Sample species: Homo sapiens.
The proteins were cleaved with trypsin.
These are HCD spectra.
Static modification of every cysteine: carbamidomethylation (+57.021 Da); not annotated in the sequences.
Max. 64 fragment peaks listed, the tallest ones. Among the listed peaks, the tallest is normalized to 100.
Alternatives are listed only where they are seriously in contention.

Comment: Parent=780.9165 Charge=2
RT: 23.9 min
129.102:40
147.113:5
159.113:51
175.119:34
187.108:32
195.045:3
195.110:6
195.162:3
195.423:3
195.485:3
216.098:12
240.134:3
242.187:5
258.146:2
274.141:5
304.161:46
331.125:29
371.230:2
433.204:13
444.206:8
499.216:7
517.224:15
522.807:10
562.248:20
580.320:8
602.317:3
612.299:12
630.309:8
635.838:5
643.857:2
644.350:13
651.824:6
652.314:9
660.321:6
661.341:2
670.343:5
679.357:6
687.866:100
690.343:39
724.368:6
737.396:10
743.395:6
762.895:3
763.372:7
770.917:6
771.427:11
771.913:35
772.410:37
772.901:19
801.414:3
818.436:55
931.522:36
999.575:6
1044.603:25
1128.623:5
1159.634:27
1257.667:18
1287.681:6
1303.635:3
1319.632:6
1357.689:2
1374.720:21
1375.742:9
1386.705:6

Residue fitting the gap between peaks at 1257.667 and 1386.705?
The step is 129.038; glutamate (E) has residue mass 129.043 and matches it.

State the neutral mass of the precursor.
(m/z − 1.00728) × 2 = 1559.818 Da.

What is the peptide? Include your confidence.
1. SVSQDLIKKEEER, probability 0.99

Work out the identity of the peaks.
m/z 175.119: y1
m/z 304.161: y2
m/z 433.204: y3
m/z 562.248: y4
m/z 690.343: y5
m/z 818.436: y6
m/z 931.522: y7
m/z 1044.603: y8
m/z 522.807: y8++
m/z 1159.634: y9
m/z 580.320: y9++
m/z 1287.681: y10
m/z 644.350: y10++
m/z 1374.720: y11
m/z 687.866: y11++
m/z 737.396: y12++
m/z 187.108: b2
m/z 274.141: b3
m/z 517.224: b5
m/z 630.309: b6
m/z 743.395: b7
m/z 999.575: b9
m/z 1128.623: b10
m/z 1257.667: b11
m/z 1386.705: b12
m/z 801.414: y6-NH3
m/z 635.838: y10-NH3++
m/z 1357.689: y11-NH3
m/z 679.357: y11-NH3++
m/z 499.216: b5-H2O
m/z 612.299: b6-H2O
m/z 159.113: a2
m/z 602.317: a6
m/z 771.913: parent-H2O++
m/z 772.410: parent-NH3++
m/z 216.098: int(SQ)
m/z 240.134: int(KE-H2O)
m/z 242.187: int(IK)
m/z 258.146: int(KE)
m/z 331.125: int(SQD)
m/z 444.206: int(SQDL)

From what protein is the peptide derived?
LIM and calponin homology domains-containing protein 1 (LIMCH1, Q9UPQ0), residues 377 to 389.

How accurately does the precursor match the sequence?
+1.9 ppm, based on a calculated m/z of 780.9150.